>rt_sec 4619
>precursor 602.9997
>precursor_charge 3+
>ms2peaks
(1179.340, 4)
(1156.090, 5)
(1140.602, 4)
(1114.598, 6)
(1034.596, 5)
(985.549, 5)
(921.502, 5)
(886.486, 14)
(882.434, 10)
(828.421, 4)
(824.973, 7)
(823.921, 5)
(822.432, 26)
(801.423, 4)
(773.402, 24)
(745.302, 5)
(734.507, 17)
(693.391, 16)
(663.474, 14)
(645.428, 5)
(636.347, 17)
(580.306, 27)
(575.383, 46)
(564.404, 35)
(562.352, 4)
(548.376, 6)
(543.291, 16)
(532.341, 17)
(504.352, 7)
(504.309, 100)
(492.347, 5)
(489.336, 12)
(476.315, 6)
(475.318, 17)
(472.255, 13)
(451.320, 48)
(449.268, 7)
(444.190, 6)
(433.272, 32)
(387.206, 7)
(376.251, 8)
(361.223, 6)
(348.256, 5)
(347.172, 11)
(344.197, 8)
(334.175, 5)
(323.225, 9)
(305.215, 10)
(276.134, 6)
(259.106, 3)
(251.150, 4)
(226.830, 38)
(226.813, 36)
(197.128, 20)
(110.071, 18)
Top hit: (tmtpro)-GSMIEVLHSNFIR
Match confidence: secure
Modifications: a TMTpro tag on the N-terminus
Error: -0.6 ppm
Explained intensity: 23%
Cleavages seen: 7 of 12
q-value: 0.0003
Order taken from the database: G1-S2, S9-R13
Assignments: 110.071 imm(H); 305.215 tag ion; 387.206 y6++; 449.268 b2; 580.306 b3; 636.347 y5; 693.391 b4; 773.402 y6; 822.432 b5; 886.486 y7; 921.502 b6; 985.549 y8; 1034.596 b7; 1114.598 y9

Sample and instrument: Digested with trypsin. The instrument in this experiment was Orbitrap Fusion Lumos.